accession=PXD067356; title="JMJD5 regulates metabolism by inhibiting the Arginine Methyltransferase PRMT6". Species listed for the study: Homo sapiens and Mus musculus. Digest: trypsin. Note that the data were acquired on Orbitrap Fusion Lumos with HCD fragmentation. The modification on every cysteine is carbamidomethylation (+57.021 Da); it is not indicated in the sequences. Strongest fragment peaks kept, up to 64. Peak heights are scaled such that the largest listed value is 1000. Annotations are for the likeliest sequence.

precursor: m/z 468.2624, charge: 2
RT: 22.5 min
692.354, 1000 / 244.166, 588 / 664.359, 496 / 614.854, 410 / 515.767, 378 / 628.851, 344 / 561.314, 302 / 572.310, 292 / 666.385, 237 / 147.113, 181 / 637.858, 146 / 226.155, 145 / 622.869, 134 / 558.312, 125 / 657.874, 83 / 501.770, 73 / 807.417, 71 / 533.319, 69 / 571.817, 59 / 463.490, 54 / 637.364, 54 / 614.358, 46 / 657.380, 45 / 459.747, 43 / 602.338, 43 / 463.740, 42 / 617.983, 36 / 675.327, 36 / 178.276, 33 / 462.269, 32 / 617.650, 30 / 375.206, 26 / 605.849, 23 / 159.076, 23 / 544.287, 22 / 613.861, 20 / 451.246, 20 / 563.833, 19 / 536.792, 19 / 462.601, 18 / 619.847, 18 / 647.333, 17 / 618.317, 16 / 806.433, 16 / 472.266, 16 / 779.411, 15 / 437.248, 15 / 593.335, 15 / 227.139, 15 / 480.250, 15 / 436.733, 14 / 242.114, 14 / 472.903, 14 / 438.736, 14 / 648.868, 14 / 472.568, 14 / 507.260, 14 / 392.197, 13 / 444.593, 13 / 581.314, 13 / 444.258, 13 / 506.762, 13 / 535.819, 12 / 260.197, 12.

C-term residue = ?
Lysine, written K.

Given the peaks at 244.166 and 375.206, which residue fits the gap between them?
That is a gap of 131.040, so it matches methionine (M) (residue mass 131.040).

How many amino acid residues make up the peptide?
It has 8 residues.

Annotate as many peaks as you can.
b6 692.354, y2 244.166, a6 664.359, b5 561.314, y1 147.113, y2-H2O 226.155, a5 533.319, precursor-NH3 2+ 459.747, b6-NH3 675.327, y3 375.206, b5-NH3 544.287, b4-H2O 472.266, y7 779.411, y2-NH3 227.139

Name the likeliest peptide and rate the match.
RFVSAMPK (prob. 98%)

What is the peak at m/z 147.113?
m/z 147.113 is labelled y1, which refers to the last residue (K), charge 1+.